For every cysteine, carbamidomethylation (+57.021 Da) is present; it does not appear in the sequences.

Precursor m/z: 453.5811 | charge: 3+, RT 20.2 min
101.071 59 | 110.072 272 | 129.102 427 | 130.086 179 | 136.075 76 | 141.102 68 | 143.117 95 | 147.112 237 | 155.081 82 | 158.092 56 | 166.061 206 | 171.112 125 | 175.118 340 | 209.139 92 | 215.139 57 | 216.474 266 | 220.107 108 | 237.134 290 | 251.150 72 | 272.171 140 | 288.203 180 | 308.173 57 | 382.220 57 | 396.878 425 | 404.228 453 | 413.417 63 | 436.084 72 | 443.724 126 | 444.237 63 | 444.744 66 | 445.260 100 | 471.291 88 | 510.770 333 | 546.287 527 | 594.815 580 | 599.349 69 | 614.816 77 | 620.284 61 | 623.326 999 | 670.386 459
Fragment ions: 175.118 -> y1 +R | 272.171 -> y2 +P | 382.220 -> y6(2+) | 510.770 -> y8(2+) +QE | 546.287 -> y9(2+) +A | 594.815 -> y10(2+) +P | 396.878 -> y10(3+) | 623.326 -> y11(2+) +G | 171.112 -> b2 +LG | 158.092 -> y1-NH3 | 614.816 -> y11-NH3(2+) | 143.117 -> a2 | 155.081 -> GP internal | 101.071 -> immonium Q | 110.072 -> immonium H
Proposed peptides:
1. LGPAQERPTHPR (confidence 0.99)
Chemical formula: C58H95N21O17
Theoretical neutral mass: 1357.7215 Da
Intensity explained: 51%
Protein: Myosin XVB (Myo15b, I7HPW8)
Species: Mus musculus
Order not shown by the fragments: Q5-E6, R7-H10
Apparently also in the isolation window: VHAQGPGLK/2 at m/z 453.76, with 147.112 -> y1 | 237.134 -> b2 | 308.173 -> b3 | 471.291 -> y5 | 599.349 -> y6 | 670.386 -> y7

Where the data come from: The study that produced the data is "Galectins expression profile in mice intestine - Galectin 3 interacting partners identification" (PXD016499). Sample source (organism): Mus musculus. Experimental condition: strain: C57BL/6; material: jejunum enterocytes. Digestion: trypsin. Method used for fragmentation: HCD.